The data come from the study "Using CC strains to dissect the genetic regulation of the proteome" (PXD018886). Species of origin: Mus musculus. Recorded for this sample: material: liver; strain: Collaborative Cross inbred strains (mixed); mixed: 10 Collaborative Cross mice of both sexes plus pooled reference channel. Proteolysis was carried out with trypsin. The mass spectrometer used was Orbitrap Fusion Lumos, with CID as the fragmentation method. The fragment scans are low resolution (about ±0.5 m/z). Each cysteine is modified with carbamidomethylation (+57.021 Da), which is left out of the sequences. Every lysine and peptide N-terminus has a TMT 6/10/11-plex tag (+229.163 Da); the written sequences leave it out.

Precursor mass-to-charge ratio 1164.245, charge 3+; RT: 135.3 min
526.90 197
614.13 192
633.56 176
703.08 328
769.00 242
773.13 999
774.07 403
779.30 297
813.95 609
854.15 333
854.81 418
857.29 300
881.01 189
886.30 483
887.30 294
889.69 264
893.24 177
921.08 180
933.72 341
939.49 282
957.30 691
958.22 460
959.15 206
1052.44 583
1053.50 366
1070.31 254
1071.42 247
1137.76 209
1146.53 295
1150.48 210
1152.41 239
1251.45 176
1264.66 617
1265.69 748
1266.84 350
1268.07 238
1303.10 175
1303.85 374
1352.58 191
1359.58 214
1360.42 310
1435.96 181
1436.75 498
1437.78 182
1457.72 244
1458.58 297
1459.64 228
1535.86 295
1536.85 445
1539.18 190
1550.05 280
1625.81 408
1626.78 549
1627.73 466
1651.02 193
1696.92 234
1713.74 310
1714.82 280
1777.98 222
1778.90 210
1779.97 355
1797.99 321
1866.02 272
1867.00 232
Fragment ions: y5 773.13, y6 +L 886.30, y7 +A 957.30, y14 1625.81, y15++ +S 857.29, y17++ +GA 921.08, b6 939.49, b7 +I 1052.44, b9 +LV 1264.66, b12 +SAI 1535.86, b16 1866.02, b16++ 933.72, b24++ 1303.10, b25++ +L 1359.58, b15-H2O++ 881.01, b7++ or y8-H2O++ 526.90, y8 or y20++ 1070.31, y5 13C 774.07, y6 13C 887.30, y7 13C 958.22, b7 13C 1053.50, b16 13C 1867.00
Candidate: LYTSNMILVSAIN(deam)GASPAGGCLLALCCDYR
Assignment confidence: toss-up
Runners-up: LYTSN(deam)MILVSAINGASPAGGCLLALCCDYR [long shot]
Protein: Enoyl-CoA delta isomerase 1, mitochondrial (Eci1, P42125) | Taxon: Mus musculus